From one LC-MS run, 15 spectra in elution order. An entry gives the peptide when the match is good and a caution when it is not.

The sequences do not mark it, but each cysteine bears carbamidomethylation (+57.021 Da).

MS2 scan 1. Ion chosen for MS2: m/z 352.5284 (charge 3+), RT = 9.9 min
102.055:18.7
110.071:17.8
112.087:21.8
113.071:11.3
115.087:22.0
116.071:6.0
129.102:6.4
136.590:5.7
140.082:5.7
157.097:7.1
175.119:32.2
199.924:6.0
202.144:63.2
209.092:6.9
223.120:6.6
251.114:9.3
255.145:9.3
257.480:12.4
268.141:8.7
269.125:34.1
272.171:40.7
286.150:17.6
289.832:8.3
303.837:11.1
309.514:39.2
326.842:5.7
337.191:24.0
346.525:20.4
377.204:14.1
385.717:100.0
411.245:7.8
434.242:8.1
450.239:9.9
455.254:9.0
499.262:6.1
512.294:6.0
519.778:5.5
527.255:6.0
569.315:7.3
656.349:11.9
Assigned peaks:
385.72 → y7 2+
272.17 → y2
309.51 → y8 3+
269.13 → b2-NH3
175.12 → y1
337.19 → y6 2+
112.09 → immonium R-NH3
346.53 → precursor-H2O 3+
102.06 → a1
286.15 → b2
377.20 → y7-NH3 2+
257.48 → y7 3+
656.35 → y6-NH3
255.15 → y2-NH3
455.25 → y8-NH3 2+
268.14 → b2-H2O
411.25 → y3-NH3
569.32 → y5-NH3
499.26 → a5
527.26 → b5
512.29 → y4-NH3
136.59 → y2 2+
Peptide: ERPSGTRPR - 99%
Formula: C42H74N18O14
Error: +0.2 ppm

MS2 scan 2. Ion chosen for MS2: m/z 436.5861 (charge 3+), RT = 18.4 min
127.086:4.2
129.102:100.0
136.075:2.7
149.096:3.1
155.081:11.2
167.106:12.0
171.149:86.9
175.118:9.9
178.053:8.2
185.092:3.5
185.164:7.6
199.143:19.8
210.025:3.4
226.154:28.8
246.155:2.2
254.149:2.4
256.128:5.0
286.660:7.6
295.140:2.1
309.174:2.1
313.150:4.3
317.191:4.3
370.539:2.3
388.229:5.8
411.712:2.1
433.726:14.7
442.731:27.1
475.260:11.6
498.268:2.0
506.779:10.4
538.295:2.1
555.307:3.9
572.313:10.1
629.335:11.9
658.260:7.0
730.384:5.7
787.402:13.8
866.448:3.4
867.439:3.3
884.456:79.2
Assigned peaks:
171.15 → a2
884.46 → y10
226.15 → int PK
442.73 → y10 2+
199.14 → b2
433.73 → y10-H2O 2+
787.40 → y9
629.34 → y7
475.26 → y5
155.08 → int PG
506.78 → y11 2+
572.31 → y6
175.12 → y1
286.66 → y6 2+
388.23 → y4
730.38 → y8
256.13 → int PGT
313.15 → int PGTG
317.19 → y3
127.09 → int PG-CO
555.31 → y12 2+
185.09 → int PS
866.45 → y10-H2O
370.54 → y12 3+
246.16 → y2
538.30 → int PKPGTG
498.27 → y11-NH3 2+
Peptide: VVPKPGTGPSAAAR - 99%
Formula: C57H98N18O17
Error: +0.6 ppm

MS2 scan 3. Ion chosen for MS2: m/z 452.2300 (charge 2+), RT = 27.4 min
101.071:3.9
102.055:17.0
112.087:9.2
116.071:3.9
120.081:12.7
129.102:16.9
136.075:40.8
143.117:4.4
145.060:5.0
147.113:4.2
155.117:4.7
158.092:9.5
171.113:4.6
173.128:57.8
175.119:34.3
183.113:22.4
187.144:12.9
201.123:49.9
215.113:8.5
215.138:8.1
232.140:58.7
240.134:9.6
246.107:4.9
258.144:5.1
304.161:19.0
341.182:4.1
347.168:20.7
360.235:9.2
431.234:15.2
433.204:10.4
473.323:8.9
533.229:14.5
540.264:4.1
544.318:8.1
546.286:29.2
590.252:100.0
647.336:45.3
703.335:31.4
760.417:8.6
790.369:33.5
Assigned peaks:
590.25 → y6
232.14 → y2
173.13 → a2
201.12 → b2
175.12 → y1
790.37 → y8
703.34 → y7
183.11 → b2-H2O
347.17 → y3
533.23 → y5
240.13 → int SIG-H2O
158.09 → y1-NH3
112.09 → immonium R-NH3
215.11 → y2-NH3
258.14 → int SIG
171.11 → int IG
143.12 → int IG-CO
Peptide: LSIGADDGR - 99%
Formula: C36H62N12O15
Error: -0.3 ppm

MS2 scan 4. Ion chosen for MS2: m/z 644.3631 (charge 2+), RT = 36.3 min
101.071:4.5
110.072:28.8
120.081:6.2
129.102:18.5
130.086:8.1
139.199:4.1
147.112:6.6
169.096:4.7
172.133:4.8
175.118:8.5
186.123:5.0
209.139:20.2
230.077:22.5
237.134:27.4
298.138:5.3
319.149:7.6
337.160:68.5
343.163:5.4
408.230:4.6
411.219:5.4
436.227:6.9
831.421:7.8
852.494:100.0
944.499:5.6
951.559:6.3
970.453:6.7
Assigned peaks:
852.49 → y8
337.16 → b3
110.07 → immonium H
237.13 → int HV
209.14 → int HV-CO
175.12 → y1
319.15 → b3-H2O
436.23 → b4
951.56 → y9
411.22 → int PAEL
298.14 → int PAE
169.10 → int PA
101.07 → immonium Q
Peptide: AQHVPAELVPAR - 90%
Formula: C57H94N18O16
Error: +1.7 ppm

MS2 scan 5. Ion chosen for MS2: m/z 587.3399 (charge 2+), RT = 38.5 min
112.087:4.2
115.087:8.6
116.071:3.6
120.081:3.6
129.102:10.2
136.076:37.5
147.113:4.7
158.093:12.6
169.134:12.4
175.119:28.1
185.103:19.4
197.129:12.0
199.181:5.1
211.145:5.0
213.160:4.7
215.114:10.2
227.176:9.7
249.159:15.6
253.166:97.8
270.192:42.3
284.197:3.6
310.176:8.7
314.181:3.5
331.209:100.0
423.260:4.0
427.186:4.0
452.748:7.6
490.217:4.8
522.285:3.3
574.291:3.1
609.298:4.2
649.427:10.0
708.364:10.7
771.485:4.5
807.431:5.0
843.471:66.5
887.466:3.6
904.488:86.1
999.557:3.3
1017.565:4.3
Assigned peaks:
331.21 → y3
253.17 → b2-NH3
904.49 → y8
843.47 → b7
270.19 → b2
136.08 → immonium Y
175.12 → y1
158.09 → y1-NH3
169.13 → int PV-CO
197.13 → int PV
708.36 → y6
215.11 → y2-NH3
452.75 → y8 2+
807.43 → y7
112.09 → immonium R-NH3
609.30 → y5
887.47 → y8-NH3
314.18 → y3-NH3
522.29 → y9-NH3 2+
999.56 → b9
Peptide: IRPVVYDVGR - 99%
Formula: C53H88N16O14
Error: -1.1 ppm

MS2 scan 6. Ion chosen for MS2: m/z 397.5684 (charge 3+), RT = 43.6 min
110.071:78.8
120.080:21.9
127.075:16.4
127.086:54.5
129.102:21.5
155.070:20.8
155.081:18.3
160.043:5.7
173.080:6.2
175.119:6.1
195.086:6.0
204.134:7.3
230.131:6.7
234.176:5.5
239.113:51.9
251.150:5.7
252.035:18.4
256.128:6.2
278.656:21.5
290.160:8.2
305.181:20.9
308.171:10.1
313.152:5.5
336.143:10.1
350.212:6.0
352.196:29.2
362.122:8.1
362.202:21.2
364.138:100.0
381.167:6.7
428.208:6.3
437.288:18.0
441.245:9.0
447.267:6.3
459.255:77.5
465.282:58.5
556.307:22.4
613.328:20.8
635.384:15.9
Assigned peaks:
110.07 → immonium H
459.26 → y5
465.28 → b4
127.09 → int GP-CO
239.11 → b2
352.20 → b3
556.31 → y6
278.66 → y6 2+
129.10 → y1-H2O
362.20 → y4
305.18 → y3
613.33 → y7
155.08 → int GP
437.29 → a4
635.38 → b6
441.25 → y5-H2O
204.13 → y2
230.13 → y5 2+
447.27 → b4-H2O
256.13 → int PGT
313.15 → int PGTG
Peptide: HTLLLGPPGTGK - 99%
Formula: C54H91N15O15
Error: +1.2 ppm

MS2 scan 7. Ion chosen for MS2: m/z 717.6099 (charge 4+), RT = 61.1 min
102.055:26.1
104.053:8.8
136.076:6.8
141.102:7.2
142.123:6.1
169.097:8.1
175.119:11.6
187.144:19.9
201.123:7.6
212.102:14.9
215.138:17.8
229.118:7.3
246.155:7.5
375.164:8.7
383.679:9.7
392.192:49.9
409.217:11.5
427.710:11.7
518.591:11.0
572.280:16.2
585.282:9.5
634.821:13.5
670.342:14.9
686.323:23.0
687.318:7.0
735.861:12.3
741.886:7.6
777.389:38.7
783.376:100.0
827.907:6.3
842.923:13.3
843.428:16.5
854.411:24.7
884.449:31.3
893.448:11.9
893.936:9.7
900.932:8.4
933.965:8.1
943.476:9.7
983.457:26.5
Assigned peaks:
783.38 → y6
392.19 → y6 2+
884.45 → b17-H2O 2+
983.46 → y8
102.06 → immonium E
854.41 → y7
686.32 → y5
187.14 → a2
215.14 → b2
843.43 → b16 2+ iso1
572.28 → y4
212.10 → int PN
842.92 → b16 2+
893.45 → b17 2+
427.71 → y7 2+
175.12 → y1
409.22 → y3
383.68 → y6-NH3 2+
104.05 → immonium M
375.16 → int PNY
169.10 → int PA
741.89 → b14 2+
201.12 → int TV
246.16 → y2
229.12 → int VE
141.10 → int PA-CO
136.08 → immonium Y
Peptide: ITPAGLKESHPHDVAMTVEAPNYYAR - 90%
Formula: C127H195N35O39S
Error: +1.1 ppm

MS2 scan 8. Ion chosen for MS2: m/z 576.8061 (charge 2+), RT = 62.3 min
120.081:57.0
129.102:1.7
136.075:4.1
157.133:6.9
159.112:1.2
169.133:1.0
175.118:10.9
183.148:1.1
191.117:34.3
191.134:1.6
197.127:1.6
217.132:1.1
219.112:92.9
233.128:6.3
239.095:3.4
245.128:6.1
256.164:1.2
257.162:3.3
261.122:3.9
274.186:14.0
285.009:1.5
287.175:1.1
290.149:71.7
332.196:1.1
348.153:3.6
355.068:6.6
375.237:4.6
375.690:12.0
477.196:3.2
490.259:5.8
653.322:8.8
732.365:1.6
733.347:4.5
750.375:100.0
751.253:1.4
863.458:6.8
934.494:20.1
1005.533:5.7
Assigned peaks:
750.38 → b7
219.11 → b2
290.15 → b3
120.08 → immonium F
191.12 → a2
934.49 → y8
274.19 → y2
375.69 → y6 2+
175.12 → y1
653.32 → y5
863.46 → y7
233.13 → int PY-CO
490.26 → y4
1005.53 → y9
733.35 → y6-NH3
136.08 → immonium Y
261.12 → int PY
348.15 → int PYS
257.16 → y2-NH3
477.20 → int PYSE
732.37 → b7-H2O
256.16 → int AAL
Peptide: FAALPYSEVR - 99%
Formula: C54H81N13O15
Error: +0.1 ppm

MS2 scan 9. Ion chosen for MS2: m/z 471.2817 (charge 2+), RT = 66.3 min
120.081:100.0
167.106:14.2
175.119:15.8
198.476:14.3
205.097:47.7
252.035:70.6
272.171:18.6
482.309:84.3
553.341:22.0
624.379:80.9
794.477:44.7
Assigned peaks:
120.08 → immonium F
482.31 → y4
624.38 → y6
205.10 → b2
794.48 → y8
553.34 → y5
272.17 → y2
175.12 → y1
Peptide: FGLAAPLPR - 99%
Formula: C45H72N12O10
Error: -0.6 ppm

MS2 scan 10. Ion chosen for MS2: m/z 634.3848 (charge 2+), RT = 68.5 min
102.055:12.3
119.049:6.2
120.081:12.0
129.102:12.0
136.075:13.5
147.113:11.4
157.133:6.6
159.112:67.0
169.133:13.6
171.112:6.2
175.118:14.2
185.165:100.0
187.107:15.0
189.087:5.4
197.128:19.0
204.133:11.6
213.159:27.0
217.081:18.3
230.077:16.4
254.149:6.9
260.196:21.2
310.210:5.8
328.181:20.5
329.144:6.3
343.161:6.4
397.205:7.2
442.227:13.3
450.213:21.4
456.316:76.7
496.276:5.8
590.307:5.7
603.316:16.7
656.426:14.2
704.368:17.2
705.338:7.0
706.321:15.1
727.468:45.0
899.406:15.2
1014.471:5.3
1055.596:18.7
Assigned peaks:
185.17 → a2
456.32 → y4
727.47 → y7
213.16 → b2
260.20 → y2
328.18 → b3
197.13 → int VP
1055.60 → y10
230.08 → int DN
656.43 → y6
169.13 → int VP-CO
442.23 → b4
129.10 → y1-H2O
147.11 → y1
343.16 → int IDN
329.14 → int DNV
171.11 → int VA
310.21 → int PVL
Peptide: VIDNVATVPVLK - 99%
Formula: C58H102N14O17
Error: +0.2 ppm

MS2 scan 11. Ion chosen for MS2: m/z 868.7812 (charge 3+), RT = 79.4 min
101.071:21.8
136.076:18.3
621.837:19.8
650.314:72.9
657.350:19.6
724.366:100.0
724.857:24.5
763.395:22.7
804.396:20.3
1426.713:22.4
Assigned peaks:
650.31 → b6
763.40 → y7
101.07 → immonium Q
804.40 → b8
621.84 → b12 2+
657.35 → b13 2+
136.08 → immonium Y
Peptide: YRGATTPGPVLEAGLTEQLGPDYAK - 60%

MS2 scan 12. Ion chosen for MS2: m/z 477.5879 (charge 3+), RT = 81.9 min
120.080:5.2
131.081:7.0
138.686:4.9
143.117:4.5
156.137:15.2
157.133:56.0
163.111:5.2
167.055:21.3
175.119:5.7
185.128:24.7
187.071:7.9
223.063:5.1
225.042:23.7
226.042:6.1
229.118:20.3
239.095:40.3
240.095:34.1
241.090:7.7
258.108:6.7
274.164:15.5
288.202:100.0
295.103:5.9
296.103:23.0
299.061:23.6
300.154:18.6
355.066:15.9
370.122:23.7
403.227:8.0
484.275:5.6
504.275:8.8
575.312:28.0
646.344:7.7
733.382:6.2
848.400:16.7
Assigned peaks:
288.20 → y2
157.13 → a2
575.31 → y5
185.13 → b2
229.12 → int LD
300.15 → int LDA
848.40 → y8
504.28 → y4
403.23 → y3
187.07 → int DA
646.34 → y6
733.38 → y7
175.12 → y1
484.28 → b5
Peptide: ALLDAVDSAATDIR - 99%
Formula: C60H103N17O23
Error: +0.4 ppm

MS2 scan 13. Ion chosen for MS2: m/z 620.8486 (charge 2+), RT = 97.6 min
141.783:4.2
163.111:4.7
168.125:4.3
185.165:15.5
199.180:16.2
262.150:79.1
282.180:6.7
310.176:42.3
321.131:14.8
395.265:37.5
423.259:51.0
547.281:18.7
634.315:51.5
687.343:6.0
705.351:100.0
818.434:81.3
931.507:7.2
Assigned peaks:
705.35 → y7
818.43 → y8
262.15 → y2
634.32 → y6
423.26 → b4
310.18 → b3
395.27 → a4
547.28 → y5
282.18 → a3
687.34 → y7-H2O
Peptide: [-17.0265]-QVVILASGLDSR - 99%
Formula: C54H93N15O18
Error: +0.3 ppm

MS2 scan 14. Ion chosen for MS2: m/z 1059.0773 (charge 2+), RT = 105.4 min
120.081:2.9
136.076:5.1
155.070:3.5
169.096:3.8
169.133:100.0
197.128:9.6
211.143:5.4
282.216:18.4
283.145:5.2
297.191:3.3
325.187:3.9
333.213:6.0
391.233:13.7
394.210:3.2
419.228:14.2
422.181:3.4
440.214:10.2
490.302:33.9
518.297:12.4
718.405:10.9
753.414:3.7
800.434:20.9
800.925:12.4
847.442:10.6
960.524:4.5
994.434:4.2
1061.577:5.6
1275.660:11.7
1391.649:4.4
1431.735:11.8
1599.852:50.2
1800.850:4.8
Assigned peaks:
1599.85 → y16
490.30 → a5
800.43 → y16 2+
419.23 → b4
391.23 → a4
518.30 → b5
1431.74 → y14
1275.66 → y12
718.41 → y7
847.44 → y8
440.21 → int PAGVD
333.21 → y3
1061.58 → y10
960.52 → y9
325.19 → int VPAG
Peptide: [-17.0265]-QPIPVPAGVDVTIEGQSISVK - 90%
Formula: C95H157N23O31
Error: -0.7 ppm

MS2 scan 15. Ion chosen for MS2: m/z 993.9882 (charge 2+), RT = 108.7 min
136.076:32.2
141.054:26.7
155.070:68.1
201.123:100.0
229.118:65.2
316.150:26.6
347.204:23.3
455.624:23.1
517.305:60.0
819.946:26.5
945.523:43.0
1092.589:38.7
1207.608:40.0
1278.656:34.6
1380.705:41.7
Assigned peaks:
201.12 → a2
229.12 → b2
517.31 → y5
945.52 → y9
1207.61 → y11
1092.59 → y10
1278.66 → y12
136.08 → immonium Y
316.15 → b3
347.20 → y3
Peptide: DISEYTADFDTLVGIATR - 90%
Formula: C87H135N21O32
Error: +1.8 ppm

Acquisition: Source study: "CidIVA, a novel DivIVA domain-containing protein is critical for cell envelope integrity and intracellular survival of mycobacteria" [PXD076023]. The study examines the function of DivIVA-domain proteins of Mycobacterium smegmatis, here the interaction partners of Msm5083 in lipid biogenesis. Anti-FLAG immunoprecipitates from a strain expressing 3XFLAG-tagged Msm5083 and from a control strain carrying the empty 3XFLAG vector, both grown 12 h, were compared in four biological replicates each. FLAG immunoprecipitation from cell lysates; reduction with TCEP, alkylation with iodoacetamide, trypsin digestion 16 h at 37 °C, C18 cleanup; LC-MS/MS on Orbitrap, Proteome Discoverer results. The digesting enzyme was trypsin. Mass spectrometer orbitrap, fragmentation HCD.